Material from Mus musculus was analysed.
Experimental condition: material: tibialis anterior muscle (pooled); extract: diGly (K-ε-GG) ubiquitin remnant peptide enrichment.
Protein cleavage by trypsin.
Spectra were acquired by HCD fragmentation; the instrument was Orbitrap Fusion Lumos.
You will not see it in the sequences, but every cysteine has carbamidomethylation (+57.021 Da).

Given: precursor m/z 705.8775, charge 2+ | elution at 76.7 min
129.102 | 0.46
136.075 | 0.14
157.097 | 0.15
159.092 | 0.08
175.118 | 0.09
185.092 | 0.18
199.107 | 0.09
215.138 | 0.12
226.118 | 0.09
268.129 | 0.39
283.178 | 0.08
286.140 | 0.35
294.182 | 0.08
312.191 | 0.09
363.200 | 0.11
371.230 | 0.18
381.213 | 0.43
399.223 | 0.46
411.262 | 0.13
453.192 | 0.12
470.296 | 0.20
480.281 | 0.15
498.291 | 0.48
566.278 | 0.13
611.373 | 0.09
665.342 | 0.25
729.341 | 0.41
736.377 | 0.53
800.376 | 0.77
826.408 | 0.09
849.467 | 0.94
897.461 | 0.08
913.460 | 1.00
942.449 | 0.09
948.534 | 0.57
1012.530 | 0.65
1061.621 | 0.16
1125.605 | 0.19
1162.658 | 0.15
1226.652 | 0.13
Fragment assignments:
y1 +R	175.118
y3 +MM[+15.9949]	453.192
y4 +L	566.278
y5 +Y	729.341
y6 +A	800.376
y7 +I	913.460
y8 +V	1012.530
y9 +L	1125.605
y10 +T	1226.652
b2 +SP	185.092
b3 +T	286.140
b4 +L	399.223
b5 +V	498.291
b6 +I	611.373
y5-64	665.342
y6-64	736.377
y7-64	849.467
y8-64	948.534
y9-64	1061.621
y10-64	1162.658
b3-18	268.129
b4-18	381.213
b5-18	480.281
a2	157.097
a4	371.230
a5	470.296
int. PT	199.107
int. TL	215.138
int. PTL-18	294.182
int. PTL	312.191
int. PTLV	411.262
Y immonium	136.075
Best candidate: SPTLVIAYLMM[+15.9949]R (50%) / SPTLVIAYLM[+15.9949]MR (50%)
The doubt is over which residue is modified.
Neutral mass: 1409.740 Da